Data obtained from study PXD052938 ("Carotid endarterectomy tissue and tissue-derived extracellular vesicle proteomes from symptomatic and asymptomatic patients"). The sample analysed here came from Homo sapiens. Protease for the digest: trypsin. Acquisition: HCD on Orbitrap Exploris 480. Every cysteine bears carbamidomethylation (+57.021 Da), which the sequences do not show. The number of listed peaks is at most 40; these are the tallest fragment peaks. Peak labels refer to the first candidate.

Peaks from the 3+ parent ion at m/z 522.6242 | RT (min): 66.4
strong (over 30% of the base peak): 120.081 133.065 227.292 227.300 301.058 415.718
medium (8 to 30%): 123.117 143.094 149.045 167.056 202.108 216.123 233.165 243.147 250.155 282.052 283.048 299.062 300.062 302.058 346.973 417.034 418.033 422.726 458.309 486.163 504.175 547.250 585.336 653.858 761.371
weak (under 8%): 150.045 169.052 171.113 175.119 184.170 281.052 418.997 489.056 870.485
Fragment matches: 175.119 is y1 +R | 585.336 is y5 | 870.485 is y7 +WV | 243.147 is b2-H2O | 233.165 is a2 | 120.081 is imm F
Peptide call: FLGLQHWVPELAR
Match confidence: 55%
Competing matches: n/a
Observed mass: 1564.851 Da